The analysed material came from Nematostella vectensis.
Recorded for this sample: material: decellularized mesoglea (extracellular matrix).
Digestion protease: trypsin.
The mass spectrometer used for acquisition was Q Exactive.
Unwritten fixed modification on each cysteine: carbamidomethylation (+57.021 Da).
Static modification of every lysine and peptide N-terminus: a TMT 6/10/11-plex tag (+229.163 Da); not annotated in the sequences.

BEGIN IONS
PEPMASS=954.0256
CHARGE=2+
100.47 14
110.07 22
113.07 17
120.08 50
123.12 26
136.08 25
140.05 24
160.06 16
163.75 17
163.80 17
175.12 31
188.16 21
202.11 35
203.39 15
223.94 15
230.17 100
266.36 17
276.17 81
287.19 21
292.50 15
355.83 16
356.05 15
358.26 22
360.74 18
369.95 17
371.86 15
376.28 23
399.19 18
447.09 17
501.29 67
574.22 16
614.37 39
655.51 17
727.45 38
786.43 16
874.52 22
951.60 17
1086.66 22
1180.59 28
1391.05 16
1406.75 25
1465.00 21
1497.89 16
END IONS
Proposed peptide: GVDLLFVINAGSTDTR
Certainty: near certain, 99%
Precursor error: +0.2 ppm; Cleavages seen: 8 of 15; Protein: VWFA domain-containing protein (NEMVEDRAFT_v1g207953, A7S7E3); Precursor neutral mass: 1906.037 Da
Ions assigned:
120.08	immonium F
175.12	y1
230.17	tag ion
276.17	y2
287.19	b1
358.26	a2
501.29	b3
614.37	b4
727.45	b5
874.52	b6
1086.66	b8
1180.59	y11
1406.75	y13